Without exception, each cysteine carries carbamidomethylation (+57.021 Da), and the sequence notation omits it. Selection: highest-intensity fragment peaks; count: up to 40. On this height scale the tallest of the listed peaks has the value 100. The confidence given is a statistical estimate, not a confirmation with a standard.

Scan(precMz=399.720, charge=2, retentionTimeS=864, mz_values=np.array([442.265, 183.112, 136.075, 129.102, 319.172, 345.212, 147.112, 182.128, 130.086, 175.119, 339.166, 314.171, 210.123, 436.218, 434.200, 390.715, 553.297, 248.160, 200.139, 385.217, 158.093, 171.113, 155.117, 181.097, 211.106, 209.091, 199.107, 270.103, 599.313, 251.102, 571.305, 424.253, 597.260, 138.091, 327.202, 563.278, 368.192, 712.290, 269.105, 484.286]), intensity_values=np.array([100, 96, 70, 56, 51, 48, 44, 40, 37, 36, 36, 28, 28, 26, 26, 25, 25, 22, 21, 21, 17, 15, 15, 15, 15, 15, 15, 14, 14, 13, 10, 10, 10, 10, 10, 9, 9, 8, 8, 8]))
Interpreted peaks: 442.265 [y4]; 129.102 [y1-H2O]; 345.212 [y3]; 147.112 [y1]; 130.086 [y1-NH3]; 339.166 [b3-H2O]; 210.123 [b2-H2O]; 436.218 [b4-H2O]; 390.715 [prec-H2O 2+]; 553.297 [y5-H2O]; 248.160 [y2]; 200.139 [a2]; 171.113 [int(PT-CO)]; 181.097 [int(PT-H2O)]; 211.106 [b2-NH3]; 199.107 [int(PT)]; 571.305 [y5]; 424.253 [y4-H2O]; 327.202 [y3-H2O]
Possible peptides: {"QVEPPTK": "firm"}
Molecular formula: C35H59N9O12 | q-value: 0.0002 | Neutral mass: 797.425 Da | Residues the ladder does not order: Q1-V2

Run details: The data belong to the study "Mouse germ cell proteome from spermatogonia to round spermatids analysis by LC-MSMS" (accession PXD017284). Origin (species): Mus musculus. Conditions of this sample: material: male germ cells; time: round spermatids; fraction: fraction 1. The proteins had been digested by trypsin. Setup: Q Exactive HF, HCD.